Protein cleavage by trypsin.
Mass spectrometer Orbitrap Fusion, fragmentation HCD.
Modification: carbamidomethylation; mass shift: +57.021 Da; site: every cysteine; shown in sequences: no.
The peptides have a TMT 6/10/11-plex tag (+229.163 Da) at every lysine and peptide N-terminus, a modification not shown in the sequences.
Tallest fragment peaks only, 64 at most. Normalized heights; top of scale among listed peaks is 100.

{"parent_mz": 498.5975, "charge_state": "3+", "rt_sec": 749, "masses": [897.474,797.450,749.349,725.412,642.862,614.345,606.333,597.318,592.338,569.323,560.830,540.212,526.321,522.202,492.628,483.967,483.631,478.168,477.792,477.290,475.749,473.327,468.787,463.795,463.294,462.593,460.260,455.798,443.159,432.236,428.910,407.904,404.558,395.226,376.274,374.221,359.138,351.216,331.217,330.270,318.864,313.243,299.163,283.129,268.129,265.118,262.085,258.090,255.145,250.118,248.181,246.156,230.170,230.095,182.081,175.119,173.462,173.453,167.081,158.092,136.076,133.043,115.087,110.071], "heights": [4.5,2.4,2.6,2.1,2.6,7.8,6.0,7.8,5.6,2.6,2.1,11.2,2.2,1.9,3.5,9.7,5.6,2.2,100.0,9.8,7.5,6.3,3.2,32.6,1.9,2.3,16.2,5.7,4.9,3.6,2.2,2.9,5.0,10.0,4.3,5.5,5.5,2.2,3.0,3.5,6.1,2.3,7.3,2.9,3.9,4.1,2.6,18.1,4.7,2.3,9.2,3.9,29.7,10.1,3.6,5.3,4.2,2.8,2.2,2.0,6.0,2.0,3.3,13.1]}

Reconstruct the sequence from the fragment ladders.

Precursor (3+) at m/z 498.5975: neutral mass 1492.771 Da.

For the y series, read from the C-terminus and start from water plus a proton (19.018):
y1 182.081: +163.063 = Y
y2 283.129: +101.048 = T
y3 443.159: +160.030 = C(+57.02)
y4 540.212: +97.053 = P
y5 897.474: +357.262 = K(+229.16)
Final y -> MH+: 596.30 = an unassigned stretch

b ions read from the N-terminal end; the starting point is a proton (1.007):
b1 331.217: +330.210 = T with the terminal +229.16
b2 460.260: +129.043 = E
b3 597.318: +137.058 = H

Sequence matched: TEHKPCTY (theoretical mass 1492.775 Da).

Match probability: 0.99
Fragment assignments:
Imm-H	110.071
Imm-C(cam)	133.043
Imm-Y	136.076
y1	182.081
int(PC-CO)	230.095
cleaved tag	230.170
int(PC)	258.090
int(CT)	262.085
y2-H2O	265.118
y2	283.129
b3(2+)	299.163
b1	331.217
int(PCT)	359.138
y3	443.159
b2	460.260
b4-H2O(2+)	468.787
b4(2+)	477.792
y4-H2O	522.202
b5(2+)	526.321
y4	540.212
a3	569.323
b3	597.318
b6(2+)	606.333
y5	897.474